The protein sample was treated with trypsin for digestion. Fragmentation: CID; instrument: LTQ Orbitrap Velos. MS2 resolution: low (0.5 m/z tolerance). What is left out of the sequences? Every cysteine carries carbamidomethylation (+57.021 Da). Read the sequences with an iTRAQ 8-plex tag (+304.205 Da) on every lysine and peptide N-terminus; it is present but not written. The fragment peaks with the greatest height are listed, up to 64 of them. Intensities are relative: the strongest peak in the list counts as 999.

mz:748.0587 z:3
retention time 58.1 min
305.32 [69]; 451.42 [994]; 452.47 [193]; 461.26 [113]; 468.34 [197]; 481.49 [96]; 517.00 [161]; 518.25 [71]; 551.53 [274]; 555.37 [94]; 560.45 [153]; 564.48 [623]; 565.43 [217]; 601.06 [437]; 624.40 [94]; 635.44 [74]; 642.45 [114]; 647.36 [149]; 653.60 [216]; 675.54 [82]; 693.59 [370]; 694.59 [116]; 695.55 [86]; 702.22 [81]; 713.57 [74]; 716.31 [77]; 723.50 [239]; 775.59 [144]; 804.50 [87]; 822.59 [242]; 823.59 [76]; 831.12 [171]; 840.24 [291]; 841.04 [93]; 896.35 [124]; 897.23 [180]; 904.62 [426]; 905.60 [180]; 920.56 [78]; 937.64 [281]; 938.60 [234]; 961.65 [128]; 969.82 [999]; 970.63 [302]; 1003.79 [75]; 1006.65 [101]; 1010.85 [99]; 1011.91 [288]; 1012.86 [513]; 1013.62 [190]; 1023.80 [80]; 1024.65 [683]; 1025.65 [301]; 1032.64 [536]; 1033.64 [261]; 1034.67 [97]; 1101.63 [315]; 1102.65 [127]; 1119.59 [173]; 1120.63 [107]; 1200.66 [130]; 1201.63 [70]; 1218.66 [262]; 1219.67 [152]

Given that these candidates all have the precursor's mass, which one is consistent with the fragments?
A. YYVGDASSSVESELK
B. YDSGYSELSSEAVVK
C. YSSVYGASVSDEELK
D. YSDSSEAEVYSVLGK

Choose C, YSSVYGASVSDEELK. Per candidate, the matched b and y ions number 5 for A, 4 for B, 14 for C and 5 for D.

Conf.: high, 99%
Assigned peaks:
- y1+, 451.42
- y6+, 1024.65
- y2+, 564.48
- b7+, 1032.64
- b9-H2O++, 601.06
- b5+, 904.62
- y3+, 693.59
- b8-H2O+, 1101.63
- y6+ isotope, 1025.65
- b13++, 840.24
- y5+, 937.64
- b8-H2O++, 551.53
- b9+, 1218.66
- b7+ isotope, 1033.64
- y4+, 822.59
- b4-H2O+, 723.50
- y2+ isotope, 565.43
- b10++, 653.60
- b1+, 468.34
- y1+ isotope, 452.47
- b5+ isotope, 905.60
- b8+, 1119.59
- b13-H2O++, 831.12
- b7++, 517.00
- b8++, 560.45
- b9+ isotope, 1219.67
- b12++, 775.59
- b6+, 961.65
- b8-H2O+ isotope, 1102.65
- y3+ isotope, 694.59
- b3+, 642.45
- b8+ isotope, 1120.63
- y6-H2O+, 1006.65
- b2+, 555.37
- b3-H2O+, 624.40
- y3-H2O+, 675.54
- y5-NH3+, 920.56
- y4+ isotope, 823.59
- a4+, 713.57